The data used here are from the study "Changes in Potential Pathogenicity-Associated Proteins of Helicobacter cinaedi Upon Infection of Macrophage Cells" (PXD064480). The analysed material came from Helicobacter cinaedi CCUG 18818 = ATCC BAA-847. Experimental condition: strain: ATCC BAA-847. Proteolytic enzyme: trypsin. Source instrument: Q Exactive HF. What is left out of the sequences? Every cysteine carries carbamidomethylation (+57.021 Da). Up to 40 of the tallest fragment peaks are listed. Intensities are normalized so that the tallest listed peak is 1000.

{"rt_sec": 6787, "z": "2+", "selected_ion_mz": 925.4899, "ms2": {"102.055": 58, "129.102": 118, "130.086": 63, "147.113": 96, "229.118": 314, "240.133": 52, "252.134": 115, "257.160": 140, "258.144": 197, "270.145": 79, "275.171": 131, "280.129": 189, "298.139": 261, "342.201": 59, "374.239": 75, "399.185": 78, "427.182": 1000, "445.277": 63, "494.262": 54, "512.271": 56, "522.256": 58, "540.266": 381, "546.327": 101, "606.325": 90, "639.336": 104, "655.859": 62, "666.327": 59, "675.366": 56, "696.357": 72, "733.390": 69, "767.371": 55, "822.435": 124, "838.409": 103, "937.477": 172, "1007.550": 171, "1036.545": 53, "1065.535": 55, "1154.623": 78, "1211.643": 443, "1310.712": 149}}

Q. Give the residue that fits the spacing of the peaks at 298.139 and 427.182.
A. That is a gap of 129.043, so it matches glutamate (E) (residue mass 129.043).

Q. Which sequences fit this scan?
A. [Gln->pyro-Glu]-QSVELVGFGKFETAVQK (high)

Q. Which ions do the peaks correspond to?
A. 102.055 (imm(E)) | 129.102 (y1-H2O) | 130.086 (y1-NH3) | 147.113 (y1) | 229.118 (internal-VE) | 257.160 (y2-H2O) | 258.144 (y2-NH3) | 270.145 (a3) | 275.171 (y2) | 280.129 (b3-H2O) | 298.139 (b3) | 342.201 (internal-VEL) | 374.239 (y3) | 399.185 (a4) | 427.182 (b4) | 445.277 (y4) | 512.271 (a5) | 522.256 (b5-H2O) | 540.266 (b5) | 546.327 (y5) | 606.325 (y11^2+) | 639.336 (b6) | 655.859 (y12^2+) | 675.366 (y6) | 696.357 (b7) | 822.435 (y7) | 1007.550 (y9) | 1154.623 (y10) | 1211.643 (y11) | 1310.712 (y12)

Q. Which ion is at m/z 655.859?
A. Ion: y12^2+. m/z: 655.859. Corresponds to the last 12 residues (VGFGKFETAVQK), charge 2+.

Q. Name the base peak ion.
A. It is b4 at m/z 427.182: the first 4 residues (QSVE), charge 1+.

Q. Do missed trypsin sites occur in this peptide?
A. Missed cleavage count: 1; located after K10.

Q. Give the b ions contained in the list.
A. b3, b4, b5, b6 and b7.